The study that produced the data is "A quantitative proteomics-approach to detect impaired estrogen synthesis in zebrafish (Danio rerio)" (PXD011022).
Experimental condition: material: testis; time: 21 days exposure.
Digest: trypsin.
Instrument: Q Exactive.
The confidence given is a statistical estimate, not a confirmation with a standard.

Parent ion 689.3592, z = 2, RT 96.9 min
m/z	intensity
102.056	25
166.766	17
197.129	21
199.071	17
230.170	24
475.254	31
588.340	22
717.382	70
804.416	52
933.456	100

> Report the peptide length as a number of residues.
A total of 10 residues.

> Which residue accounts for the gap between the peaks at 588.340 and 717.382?
The residue matching the gap of 129.042 is glutamate (E), residue mass 129.043.

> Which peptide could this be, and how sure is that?
(tmt)-MNLESEIEAL
Match probability: 99%

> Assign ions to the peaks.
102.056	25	Imm-E
166.766	17	unassigned
197.129	21	unassigned
199.071	17	unassigned
230.170	24	tag ion
475.254	31	b(2)
588.340	22	b(3)
717.382	70	b(4)
804.416	52	b(5)
933.456	100	b(6)

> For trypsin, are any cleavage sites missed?
None present.

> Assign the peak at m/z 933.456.
mz=933.456; ion=b(6); description=the first 6 residues (MNLESE), charge 1+

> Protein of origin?
Keratin, type I cytoskeletal 18 (krt18, Q7ZTS4), residues 201 to 210 (shared; other genes: 1).